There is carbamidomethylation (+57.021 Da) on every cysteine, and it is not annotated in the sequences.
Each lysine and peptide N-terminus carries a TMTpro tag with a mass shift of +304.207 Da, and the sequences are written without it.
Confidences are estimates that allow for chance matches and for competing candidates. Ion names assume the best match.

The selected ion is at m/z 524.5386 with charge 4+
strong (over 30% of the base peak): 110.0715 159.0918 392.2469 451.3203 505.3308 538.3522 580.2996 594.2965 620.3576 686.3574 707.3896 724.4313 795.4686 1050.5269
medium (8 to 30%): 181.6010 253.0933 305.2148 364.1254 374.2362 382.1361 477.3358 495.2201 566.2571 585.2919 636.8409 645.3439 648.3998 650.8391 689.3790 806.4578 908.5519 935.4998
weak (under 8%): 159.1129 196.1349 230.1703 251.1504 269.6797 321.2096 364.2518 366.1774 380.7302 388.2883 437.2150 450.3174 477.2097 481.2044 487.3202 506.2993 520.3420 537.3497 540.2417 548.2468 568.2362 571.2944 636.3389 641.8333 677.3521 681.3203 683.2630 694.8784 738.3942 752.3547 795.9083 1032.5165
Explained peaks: 451.3203 y1 +K, 538.3522 y2 +S, 269.6797 y2++, 724.4313 y3 +W, 795.4686 y4 +A, 908.5519 y5 +L, 645.3439 y8++ +EDH, 694.8784 y9++ +V, 738.3942 y10++ +S, 795.9083 y11++ +D, 392.2469 b1 +S, 505.3308 b2 +I, 620.3576 b3 +D, 707.3896 b4 +S, 806.4578 b5 +V, 935.4998 b6 +E, 1050.5269 b7 +D, 594.2965 b8++ +H, 650.8391 b9++ +L, 686.3574 b10++ +A, 520.3420 y2-H2O, 636.3389 y8-H2O++, 487.3202 b2-H2O, 689.3790 b4-H2O, 1032.5165 b7-H2O, 585.2919 b8-H2O++, 641.8333 b9-H2O++, 677.3521 b10-H2O++, 364.2518 a1, 477.3358 a2, 251.1504 internal-HL, 253.0933 internal-DH, 364.1254 internal-EDH-H2O, 366.1774 internal-DHL, 382.1361 internal-EDH, 437.2150 internal-DHLA, 481.2044 internal-VEDH, 495.2201 internal-EDHL, 110.0715 imm(H), 159.0918 imm(W), 305.2148 whole tag, 636.8409 y8-H2O++ isotope
Interpretation: SIDSVEDHLAWSK
Estimated confidence: 0.99
Modified residues: only the fixed ones
Molecular formula: C81[13C]14H149N19[15N]4O29
Precursor error: +0.5 ppm
Explained intensity: 84%
Neutral mass: 2094.125 Da
Specificity: one end was not made by the enzyme

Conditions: Taxonomy: Mus musculus. Recorded for this sample: multiplex: pooled TMTpro-16plex channels of mixed experimental conditions. Protease used: trypsin. Instrument and fragmentation method: Orbitrap Eclipse, HCD.